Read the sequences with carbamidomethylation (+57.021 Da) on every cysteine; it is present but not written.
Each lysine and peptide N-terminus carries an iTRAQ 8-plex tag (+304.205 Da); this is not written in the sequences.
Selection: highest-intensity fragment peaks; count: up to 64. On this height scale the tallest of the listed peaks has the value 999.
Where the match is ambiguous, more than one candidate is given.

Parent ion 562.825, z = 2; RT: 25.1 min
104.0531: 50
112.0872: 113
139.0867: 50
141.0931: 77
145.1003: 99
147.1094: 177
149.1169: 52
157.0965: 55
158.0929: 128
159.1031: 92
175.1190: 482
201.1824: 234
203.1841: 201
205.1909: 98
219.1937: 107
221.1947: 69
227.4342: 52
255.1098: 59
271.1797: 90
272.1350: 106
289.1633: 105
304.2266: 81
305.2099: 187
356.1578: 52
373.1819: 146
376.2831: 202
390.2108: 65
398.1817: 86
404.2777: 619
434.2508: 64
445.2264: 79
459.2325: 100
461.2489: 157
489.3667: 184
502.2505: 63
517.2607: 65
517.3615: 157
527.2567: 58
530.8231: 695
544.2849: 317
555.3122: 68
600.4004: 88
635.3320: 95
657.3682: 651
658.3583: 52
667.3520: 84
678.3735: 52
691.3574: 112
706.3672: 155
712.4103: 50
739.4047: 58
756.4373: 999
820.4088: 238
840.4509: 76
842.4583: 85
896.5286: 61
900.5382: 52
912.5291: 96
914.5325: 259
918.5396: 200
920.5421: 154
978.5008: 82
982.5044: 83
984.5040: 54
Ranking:
1. VIM[+15.9949]ATNR - low
2. VLM[+15.9949]ATNR - low
The sequence fits with Ile and with Leu.
Observed mass: 1123.635 Da
Ion assignments, taking the likeliest candidate:
104.0531: 50 "immonium M"
112.0872: 113 "immonium R-NH3"
139.0867: 50 "?"
141.0931: 77 "?"
145.1003: 99 "?"
147.1094: 177 "?"
149.1169: 52 "?"
157.0965: 55 "?"
158.0929: 128 "y1-NH3+"
159.1031: 92 "?"
175.1190: 482 "y1+"
201.1824: 234 "?"
203.1841: 201 "?"
205.1909: 98 "?"
219.1937: 107 "?"
221.1947: 69 "?"
227.4342: 52 "?"
255.1098: 59 "?"
271.1797: 90 "?"
272.1350: 106 "y2-NH3+"
289.1633: 105 "y2+"
304.2266: 81 "?"
305.2099: 187 "?"
356.1578: 52 "?"
373.1819: 146 "y3-NH3+"
376.2831: 202 "a1+"
390.2108: 65 "y3+"
398.1817: 86 "?"
404.2777: 619 "b1+"
434.2508: 64 "?"
445.2264: 79 "?"
459.2325: 100 "?"
461.2489: 157 "y4+"
489.3667: 184 "a2+"
502.2505: 63 "?"
517.2607: 65 "?"
517.3615: 157 "b2+"
527.2567: 58 "?"
530.8231: 695 "precursor-CH4SO++"
544.2849: 317 "y5-CH4SO+"
555.3122: 68 "?"
600.4004: 88 "b3-CH4SO+"
635.3320: 95 "?"
657.3682: 651 "y6-CH4SO+"
658.3583: 52 "?"
667.3520: 84 "?"
678.3735: 52 "?"
691.3574: 112 "?"
706.3672: 155 "?"
712.4103: 50 "?"
739.4047: 58 "?"
756.4373: 999 "?"
820.4088: 238 "?"
840.4509: 76 "?"
842.4583: 85 "?"
896.5286: 61 "?"
900.5382: 52 "?"
912.5291: 96 "?"
914.5325: 259 "?"
918.5396: 200 "?"
920.5421: 154 "?"
978.5008: 82 "?"
982.5044: 83 "?"
984.5040: 54 "?"

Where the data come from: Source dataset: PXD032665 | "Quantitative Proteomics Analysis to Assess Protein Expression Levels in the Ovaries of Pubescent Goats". This one is from Capra hircus. Conditions of this sample: strain: Anhui white goat; material: ovary; itraq mix: prepubertal and pubertal ovaries. The protease used was trypsin. Acquisition instrument: Q Exactive HF.